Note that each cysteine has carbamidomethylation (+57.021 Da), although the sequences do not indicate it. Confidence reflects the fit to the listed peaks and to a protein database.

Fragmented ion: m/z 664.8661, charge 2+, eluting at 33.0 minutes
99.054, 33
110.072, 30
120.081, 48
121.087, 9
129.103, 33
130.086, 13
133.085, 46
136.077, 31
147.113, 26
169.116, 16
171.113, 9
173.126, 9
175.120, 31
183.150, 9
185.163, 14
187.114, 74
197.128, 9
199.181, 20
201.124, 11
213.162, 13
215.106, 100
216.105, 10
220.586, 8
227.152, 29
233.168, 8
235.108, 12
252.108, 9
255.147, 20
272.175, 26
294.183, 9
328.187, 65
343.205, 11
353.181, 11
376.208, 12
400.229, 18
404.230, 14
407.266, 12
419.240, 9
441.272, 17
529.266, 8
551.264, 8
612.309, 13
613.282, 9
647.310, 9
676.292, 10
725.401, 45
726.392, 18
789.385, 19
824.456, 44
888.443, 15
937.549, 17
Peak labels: 175.120 y1, 272.175 y2, 343.205 y3, 400.229 y4, 529.266 y5, 789.385 y7, 215.106 b2, 328.187 b3, 441.272 b4, 255.147 y2-17, 612.309 y6-64, 937.549 y9-64
Possible sequences: {"DVLLVLM(+15.99)EGAPR": "99%"}
Formula: C58H101N15O18S
Calculated monoisotopic mass: 1327.7170 Da
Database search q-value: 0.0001
Source protein: Probable proton-coupled zinc antiporter SLC30A3 (Slc30a3, P97441)
Position in protein: 287-298
Taxon: Mus musculus

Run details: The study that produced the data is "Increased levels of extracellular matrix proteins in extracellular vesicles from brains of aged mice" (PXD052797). Organism of origin: Mus musculus. The digestion used trypsin. Acquisition instrument: Q Exactive HF.